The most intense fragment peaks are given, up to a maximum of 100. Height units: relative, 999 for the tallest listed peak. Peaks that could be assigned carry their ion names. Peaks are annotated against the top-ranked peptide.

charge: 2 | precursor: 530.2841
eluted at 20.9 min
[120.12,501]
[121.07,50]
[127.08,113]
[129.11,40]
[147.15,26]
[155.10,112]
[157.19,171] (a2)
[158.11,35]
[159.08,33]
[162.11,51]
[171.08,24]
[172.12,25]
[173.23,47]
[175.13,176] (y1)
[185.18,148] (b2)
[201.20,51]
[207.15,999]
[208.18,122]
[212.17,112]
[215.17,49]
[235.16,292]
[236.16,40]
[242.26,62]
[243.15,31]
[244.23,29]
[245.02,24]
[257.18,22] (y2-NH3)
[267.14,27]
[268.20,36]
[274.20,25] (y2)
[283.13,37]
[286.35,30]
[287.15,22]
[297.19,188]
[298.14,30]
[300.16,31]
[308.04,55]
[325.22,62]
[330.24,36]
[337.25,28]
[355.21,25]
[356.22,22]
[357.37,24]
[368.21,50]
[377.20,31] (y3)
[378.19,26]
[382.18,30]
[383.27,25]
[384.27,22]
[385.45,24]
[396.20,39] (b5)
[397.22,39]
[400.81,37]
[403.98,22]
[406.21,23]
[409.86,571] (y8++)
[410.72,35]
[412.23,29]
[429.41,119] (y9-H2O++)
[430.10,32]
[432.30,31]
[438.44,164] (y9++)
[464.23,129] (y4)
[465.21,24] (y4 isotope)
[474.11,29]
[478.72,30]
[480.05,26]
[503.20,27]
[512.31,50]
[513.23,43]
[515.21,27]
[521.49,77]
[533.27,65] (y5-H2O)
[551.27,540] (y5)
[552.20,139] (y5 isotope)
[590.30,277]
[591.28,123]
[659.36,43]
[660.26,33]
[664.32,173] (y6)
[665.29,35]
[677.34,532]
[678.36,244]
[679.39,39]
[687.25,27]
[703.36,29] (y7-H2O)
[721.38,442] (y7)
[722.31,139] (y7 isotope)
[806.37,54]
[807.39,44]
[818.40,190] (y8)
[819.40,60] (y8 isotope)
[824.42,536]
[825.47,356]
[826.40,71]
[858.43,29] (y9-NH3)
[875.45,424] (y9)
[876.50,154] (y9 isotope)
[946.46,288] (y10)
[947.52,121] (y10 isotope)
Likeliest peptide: IAGPGLSSCVR
Confidence: 99%
Modified residues: none; Precursor error: -0.6 ppm; Cleavages seen: 10 of 10; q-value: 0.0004; Protein match: Filamin-B (Flnb, Q80X90); Residues: 1426-1436; Order not shown by the fragments: none

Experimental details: The biological material was derived from Mus musculus. Recorded for this sample: material: pancreatic cancer cells; genotype: wild type (parental); extract: cell surface biotinylation enrichment. Cleaved with trypsin. Fragmentation: HCD; instrument: Orbitrap Fusion Lumos. Low-resolution MS/MS; allow 0.5 m/z on fragment masses.